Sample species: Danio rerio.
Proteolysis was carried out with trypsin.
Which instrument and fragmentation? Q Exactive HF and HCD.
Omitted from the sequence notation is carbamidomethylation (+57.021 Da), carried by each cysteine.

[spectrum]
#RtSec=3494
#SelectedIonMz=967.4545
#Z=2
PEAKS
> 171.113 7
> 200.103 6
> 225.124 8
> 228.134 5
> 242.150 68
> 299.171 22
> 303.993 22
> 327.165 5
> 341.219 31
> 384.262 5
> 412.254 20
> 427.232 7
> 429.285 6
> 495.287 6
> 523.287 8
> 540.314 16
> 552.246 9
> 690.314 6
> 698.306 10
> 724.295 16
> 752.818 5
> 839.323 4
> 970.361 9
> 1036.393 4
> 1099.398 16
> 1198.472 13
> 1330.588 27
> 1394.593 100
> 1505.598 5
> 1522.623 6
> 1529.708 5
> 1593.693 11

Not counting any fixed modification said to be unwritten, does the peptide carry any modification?
Yes, it carries oxidation on M15.

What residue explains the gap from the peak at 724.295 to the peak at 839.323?
Gap of 115.028 observed, consistent with residue mass 115.027 for aspartate (D).

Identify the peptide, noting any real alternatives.
IQVAQPVVEMDGDEM(ox)TR (99%)

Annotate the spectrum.
171.113 int. VA | 200.103 int. AQ | 225.124 b2-17 | 228.134 int. QV | 242.150 b2 | 299.171 int. QVA | 341.219 b3 | 384.262 a4 | 412.254 b4 | 427.232 int. QVAQ | 523.287 b5-17 | 540.314 b5 | 552.246 y4 | 724.295 y6 | 752.818 y13-18^2+ | 839.323 y7 | 970.361 y8 | 1099.398 y9 | 1198.472 y10 | 1330.588 y12-64 | 1394.593 y12 | 1593.693 y14

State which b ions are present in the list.
b2, b3, b4 and b5.